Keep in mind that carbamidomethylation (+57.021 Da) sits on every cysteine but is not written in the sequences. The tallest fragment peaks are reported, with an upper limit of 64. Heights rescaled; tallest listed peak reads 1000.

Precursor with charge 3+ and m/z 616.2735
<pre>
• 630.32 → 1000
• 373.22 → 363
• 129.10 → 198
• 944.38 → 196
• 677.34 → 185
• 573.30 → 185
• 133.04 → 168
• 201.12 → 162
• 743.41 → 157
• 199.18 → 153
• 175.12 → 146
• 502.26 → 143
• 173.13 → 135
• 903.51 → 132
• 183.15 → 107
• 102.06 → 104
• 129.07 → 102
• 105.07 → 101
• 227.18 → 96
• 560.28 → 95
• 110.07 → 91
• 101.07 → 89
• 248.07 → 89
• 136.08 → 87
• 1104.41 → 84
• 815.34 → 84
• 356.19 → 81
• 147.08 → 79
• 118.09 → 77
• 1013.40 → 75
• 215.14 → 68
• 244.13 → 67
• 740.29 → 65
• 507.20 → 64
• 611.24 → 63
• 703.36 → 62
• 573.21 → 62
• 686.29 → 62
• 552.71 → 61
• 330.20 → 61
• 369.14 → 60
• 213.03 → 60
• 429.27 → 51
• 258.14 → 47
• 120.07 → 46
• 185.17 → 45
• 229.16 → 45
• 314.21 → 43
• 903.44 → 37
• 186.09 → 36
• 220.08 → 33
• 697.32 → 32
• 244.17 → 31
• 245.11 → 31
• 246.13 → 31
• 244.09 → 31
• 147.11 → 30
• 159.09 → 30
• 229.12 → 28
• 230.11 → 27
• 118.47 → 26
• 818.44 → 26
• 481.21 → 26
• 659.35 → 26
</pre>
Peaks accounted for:
175.12,y1
373.22,y3
502.26,y4
573.30,y5
630.32,y6
743.41,y7
903.44,y8
248.07,b2
573.21,b5
686.29,b6
815.34,b7
944.38,b8
1104.41,b9
552.71,b9^2
356.19,y3-17
220.08,a2
101.07,int. GA-28
129.07,int. GA
102.06,imm. E
110.07,imm. H
133.04,imm. C(cam)
Best candidate: SCSTHLEECLGAEPTR
Probability: 99%
Elemental formula: C73H119N23O29S2
Error: +0.1 ppm
Cleavages seen: 11 of 15
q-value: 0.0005
Taxon: Mus musculus
Order taken from the database: S1-C2, S3-H5, P14-T15

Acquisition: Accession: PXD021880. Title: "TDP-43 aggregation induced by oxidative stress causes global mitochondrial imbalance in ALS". Organism of origin: Mus musculus. Protease used: trypsin. For these measurements the instrument was Q Exactive HF. Fragment peaks have been charge-reduced to 1+ wherever their charge could be determined.